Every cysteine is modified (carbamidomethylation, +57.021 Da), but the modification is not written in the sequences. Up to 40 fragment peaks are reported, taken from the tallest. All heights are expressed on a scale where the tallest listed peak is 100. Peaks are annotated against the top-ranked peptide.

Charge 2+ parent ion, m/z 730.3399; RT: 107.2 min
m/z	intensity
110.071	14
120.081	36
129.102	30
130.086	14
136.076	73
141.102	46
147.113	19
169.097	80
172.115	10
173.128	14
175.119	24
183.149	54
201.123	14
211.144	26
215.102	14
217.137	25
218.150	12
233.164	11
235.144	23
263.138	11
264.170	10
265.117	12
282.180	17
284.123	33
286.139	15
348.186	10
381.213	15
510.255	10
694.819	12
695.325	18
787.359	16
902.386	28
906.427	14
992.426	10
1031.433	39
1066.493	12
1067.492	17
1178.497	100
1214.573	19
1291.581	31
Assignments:
1178.497  y9
169.097  b2
136.076  Imm-Y
183.149  PI-CO internal
141.102  a2
1031.433  y8
120.081  Imm-F
1291.581  y10
129.102  y1-H2O
902.386  y7
211.144  PI internal
147.113  y1
695.325  y11²⁺ isotope
282.180  b3
787.359  y6
381.213  y3
201.123  y2-NH3
130.086  y1-NH3
694.819  y11²⁺
218.150  y2
510.255  y4
264.170  b3-H2O
Call: APIFEDYNEYAK
P(correct): 99%
Mods: none
Formula: C68H94N14O22
Calculated monoisotopic mass: 1458.6667 Da
Bonds covered: 10 of 11
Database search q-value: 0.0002
Neutral mass: 1458.665 Da

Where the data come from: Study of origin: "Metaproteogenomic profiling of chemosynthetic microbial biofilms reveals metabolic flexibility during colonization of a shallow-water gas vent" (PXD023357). For digestion, trypsin was used.